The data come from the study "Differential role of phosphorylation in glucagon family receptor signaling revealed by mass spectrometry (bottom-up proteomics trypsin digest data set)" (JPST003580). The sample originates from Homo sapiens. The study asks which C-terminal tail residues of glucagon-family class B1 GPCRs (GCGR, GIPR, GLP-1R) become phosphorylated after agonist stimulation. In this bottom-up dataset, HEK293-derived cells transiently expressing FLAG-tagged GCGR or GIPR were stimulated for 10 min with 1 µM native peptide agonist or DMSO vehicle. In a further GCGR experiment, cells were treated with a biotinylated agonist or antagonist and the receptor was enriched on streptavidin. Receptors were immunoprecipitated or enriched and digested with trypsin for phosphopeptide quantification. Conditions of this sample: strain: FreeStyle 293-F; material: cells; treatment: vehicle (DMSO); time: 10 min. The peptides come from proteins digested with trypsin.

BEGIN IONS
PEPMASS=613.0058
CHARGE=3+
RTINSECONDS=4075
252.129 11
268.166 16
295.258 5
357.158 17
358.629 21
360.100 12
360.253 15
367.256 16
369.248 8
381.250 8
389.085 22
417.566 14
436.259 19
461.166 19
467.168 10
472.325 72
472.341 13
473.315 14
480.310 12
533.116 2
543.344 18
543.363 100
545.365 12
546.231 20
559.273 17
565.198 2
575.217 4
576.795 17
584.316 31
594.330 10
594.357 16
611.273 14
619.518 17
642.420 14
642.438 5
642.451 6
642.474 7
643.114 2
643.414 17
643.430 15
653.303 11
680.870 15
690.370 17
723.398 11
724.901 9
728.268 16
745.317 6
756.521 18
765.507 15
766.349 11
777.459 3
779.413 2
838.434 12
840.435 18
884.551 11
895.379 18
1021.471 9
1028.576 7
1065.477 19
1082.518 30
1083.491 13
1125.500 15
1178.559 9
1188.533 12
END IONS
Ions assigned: y4 (472.325), y5 (543.363), y6 (642.438), y8 (884.551), b2 (268.166), b3 (381.250), b4 (480.310), b5 (594.357), b6 (723.398), b7 (838.434), b9 (1082.518), b9-17 (1065.477), b10-17 (1178.559), internal-AIIA (369.248)
Proposed peptide: [Carbamidomethyl]-LPIVNEDDELVAIIAR
Match probability: 0.70
Could also be: none of these - 0.30
Measured neutral mass: 1835.996 Da